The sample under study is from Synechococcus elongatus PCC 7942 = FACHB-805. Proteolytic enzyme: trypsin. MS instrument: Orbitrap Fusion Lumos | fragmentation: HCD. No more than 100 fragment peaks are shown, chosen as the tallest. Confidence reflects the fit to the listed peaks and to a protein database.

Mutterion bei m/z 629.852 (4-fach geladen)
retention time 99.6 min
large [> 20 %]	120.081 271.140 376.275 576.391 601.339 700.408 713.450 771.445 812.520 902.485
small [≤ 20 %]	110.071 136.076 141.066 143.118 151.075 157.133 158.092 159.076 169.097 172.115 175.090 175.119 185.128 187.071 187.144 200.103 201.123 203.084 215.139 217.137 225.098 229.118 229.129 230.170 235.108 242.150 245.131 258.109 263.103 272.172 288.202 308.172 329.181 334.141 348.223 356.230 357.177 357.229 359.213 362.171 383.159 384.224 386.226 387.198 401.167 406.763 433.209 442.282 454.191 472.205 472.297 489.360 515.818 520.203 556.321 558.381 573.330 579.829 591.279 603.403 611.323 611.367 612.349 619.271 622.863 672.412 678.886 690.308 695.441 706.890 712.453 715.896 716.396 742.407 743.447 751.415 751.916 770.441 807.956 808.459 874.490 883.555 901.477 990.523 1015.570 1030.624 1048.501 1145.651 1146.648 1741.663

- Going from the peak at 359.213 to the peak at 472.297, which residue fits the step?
  Spacing 113.084 -> leucine or isoleucine (L/I), residue mass 113.084.

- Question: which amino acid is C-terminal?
  K, that is, lysine.

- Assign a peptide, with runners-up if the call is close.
  - [TMT6plex]-ELEVAMLAGEVDFAVHSLK[TMT6plex] (0.99)

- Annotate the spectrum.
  {"376.275": "y1", "489.360": "y2", "576.391": "y3", "713.450": "y4", "357.229": "y4++", "812.520": "y5", "406.763": "y5++", "883.555": "y6", "442.282": "y6++", "1030.624": "y7", "515.818": "y7++", "1145.651": "y8", "573.330": "y8++", "622.863": "y9++", "715.896": "y11++", "751.415": "y12++", "807.956": "y13++", "359.213": "b1", "472.297": "b2", "601.339": "b3", "700.408": "b4", "771.445": "b5", "902.485": "b6", "1015.570": "b7", "558.381": "y3-H2O", "695.441": "y4-H2O", "348.223": "y4-H2O++", "706.890": "y11-H2O++", "742.407": "y12-H2O++", "672.412": "a4", "743.447": "a5", "874.490": "a6", "157.133": "int(LA-CO)", "159.076": "int(GE-CO)", "175.090": "int(AM-CO)", "185.128": "int(LA)", "187.071": "int(GE)", "201.123": "int(SL)", "203.084": "int(AM)", "217.137": "int(ML-CO)", "225.098": "int(HS)", "229.118": "int(EV)", "235.108": "int(DF-CO)", "242.150": "int(LAG)", "245.131": "int(ML)", "258.109": "int(AGE)", "263.103": "int(DF)", "308.172": "int(AVH)", "334.141": "int(DFA)", "357.177": "int(AGEV)", "362.171": "int(VDF)", "401.167": "int(GEVD)", "433.209": "int(VDFA)", "110.071": "immonium H", "120.081": "immonium F", "230.170": "tag ion", "716.396": "y11++ isotope", "751.916": "y12++ isotope", "808.459": "y13++ isotope", "1146.648": "y8 isotope"}